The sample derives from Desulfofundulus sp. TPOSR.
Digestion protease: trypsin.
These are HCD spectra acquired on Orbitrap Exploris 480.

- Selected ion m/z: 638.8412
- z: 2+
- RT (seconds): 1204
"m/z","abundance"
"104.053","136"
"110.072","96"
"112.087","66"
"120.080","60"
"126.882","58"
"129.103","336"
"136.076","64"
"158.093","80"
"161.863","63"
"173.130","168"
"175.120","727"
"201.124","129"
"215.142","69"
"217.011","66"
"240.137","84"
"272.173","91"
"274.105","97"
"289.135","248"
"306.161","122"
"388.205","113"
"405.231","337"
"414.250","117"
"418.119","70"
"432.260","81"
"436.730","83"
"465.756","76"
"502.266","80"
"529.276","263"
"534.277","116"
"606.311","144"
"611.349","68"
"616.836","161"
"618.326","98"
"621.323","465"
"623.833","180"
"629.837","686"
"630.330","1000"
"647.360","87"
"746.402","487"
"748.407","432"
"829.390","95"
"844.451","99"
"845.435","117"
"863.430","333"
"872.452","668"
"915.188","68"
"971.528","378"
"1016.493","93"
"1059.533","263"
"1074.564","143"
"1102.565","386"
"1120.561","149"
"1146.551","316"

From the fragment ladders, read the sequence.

Since the precursor at m/z 638.8412 has charge 2+, its neutral mass is 1275.668 Da.

y ions, from the C-terminus, starting at water plus a proton (19.018):
y1 175.120: +156.102 = R
y2 306.161: +131.041 = M
y3 405.231: +99.070 = V
y4 534.277: +129.046 = E
y5 647.360: +113.083 = L/I
y6 748.407: +101.047 = T
y7 863.430: +115.023 = D
Difference between MH+ and the last y ion: 413.25 = a gap that this step does not resolve

Start at 1.007 (a proton) and follow the b series from the N-terminus:
b2 201.124: +200.117 = possibly L/I + S, or T + V (order not shown)
b4 414.250: +213.126 = possibly G + R, or N + V (order not shown)
b5 529.276: +115.026 = D
b6 630.330: +101.054 = T
b8 872.452: +242.122 = possibly E + L/I, or K + N (order not shown)
b9 971.528: +99.076 = V
b10 1102.565: +131.037 = M
From the last b ion to the whole peptide (MH+ - H2O): 156.10 = R

So far the sequence reads {200.117}{213.126}DTLEVMR, with masses in place of the unread parts. L stands for leucine or isoleucine, which have the same mass.

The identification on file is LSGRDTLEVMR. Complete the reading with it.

- LS: calculated 200.116, observed 200.117
- GR: calculated 213.123, observed 213.126
Whole peptide: calculated 1275.661 Da, measured 1275.668.

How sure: 0.99
Peak annotations: 104.053 = imm. M; 112.087 = imm. R-NH3; 158.093 = y_1-NH3; 173.130 = a_2; 175.120 = y_1; 201.124 = b_2; 215.142 = internal TL; 240.137 = b_3-H2O; 289.135 = y_2-NH3; 306.161 = y_2; 388.205 = y_3-NH3; 405.231 = y_3; 414.250 = b_4; 436.730 = b_8(2+); 529.276 = b_5; 534.277 = y_4; 629.837 = prec-H2O(2+); 630.330 = b_6; 647.360 = y_5; 748.407 = y_6; 845.435 = y_7-H2O; 863.430 = y_7; 872.452 = b_8; 971.528 = b_9; 1059.533 = y_9-NH3; 1074.564 = a_10; 1102.565 = b_10; 1146.551 = y_10-NH3